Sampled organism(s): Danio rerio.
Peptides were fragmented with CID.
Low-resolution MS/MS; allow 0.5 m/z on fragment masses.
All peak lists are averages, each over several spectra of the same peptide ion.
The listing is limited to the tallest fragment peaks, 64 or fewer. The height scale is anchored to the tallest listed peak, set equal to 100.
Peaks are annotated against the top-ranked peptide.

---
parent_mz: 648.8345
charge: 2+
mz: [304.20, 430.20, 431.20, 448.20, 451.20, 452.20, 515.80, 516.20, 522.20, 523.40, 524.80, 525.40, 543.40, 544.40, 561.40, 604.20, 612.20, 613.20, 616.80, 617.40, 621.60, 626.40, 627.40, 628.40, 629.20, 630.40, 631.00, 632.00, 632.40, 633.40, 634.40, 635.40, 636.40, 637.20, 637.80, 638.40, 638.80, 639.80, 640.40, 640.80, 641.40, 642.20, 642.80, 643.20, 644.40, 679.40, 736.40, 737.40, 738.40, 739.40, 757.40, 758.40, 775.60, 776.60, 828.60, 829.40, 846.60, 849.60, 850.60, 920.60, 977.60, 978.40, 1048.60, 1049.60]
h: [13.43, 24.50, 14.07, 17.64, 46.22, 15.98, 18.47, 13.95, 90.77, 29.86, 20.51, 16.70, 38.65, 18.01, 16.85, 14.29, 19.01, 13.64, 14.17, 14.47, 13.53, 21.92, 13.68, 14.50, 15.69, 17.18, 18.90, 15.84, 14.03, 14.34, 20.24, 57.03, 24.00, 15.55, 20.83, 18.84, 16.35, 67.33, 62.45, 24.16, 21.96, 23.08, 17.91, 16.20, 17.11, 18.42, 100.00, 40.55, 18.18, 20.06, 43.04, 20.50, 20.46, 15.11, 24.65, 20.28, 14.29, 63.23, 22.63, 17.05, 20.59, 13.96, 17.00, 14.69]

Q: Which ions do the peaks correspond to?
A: 304.20 -> y2 +ER, 451.20 -> y3 +M(ox), 522.20 -> y4 +A, 635.40 -> y5 +L, 736.40 -> y6 +T, 849.60 -> y7 +L, 920.60 -> y8 +A, 977.60 -> y9 +G, 1048.60 -> y10 +A, 448.20 -> b5, 561.40 -> b6 +L, 775.60 -> b8 +TL, 846.60 -> b9 +A, 617.40 -> y5-H2O, 430.20 -> b5-H2O, 543.40 -> b6-H2O, 644.40 -> b7-H2O, 757.40 -> b8-H2O, 828.60 -> b9-H2O, 639.80 -> p-H2O(2+), 452.20 -> y3 13C, 544.40 -> b6-H2O 13C, 636.40 -> y5 13C, 737.40 -> y6 13C, 758.40 -> b8-H2O 13C, 850.60 -> y7 13C, 978.40 -> y9 13C

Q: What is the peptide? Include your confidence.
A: FTAGALTLAM(ox)ER, 99%

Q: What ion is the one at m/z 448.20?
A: The peak at m/z 448.20 comes from b5, that is, the first 5 residues (FTAGA), charge 1+.

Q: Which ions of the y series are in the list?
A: y2, y3, y4, y5, y6, y7, y8, y9 and y10.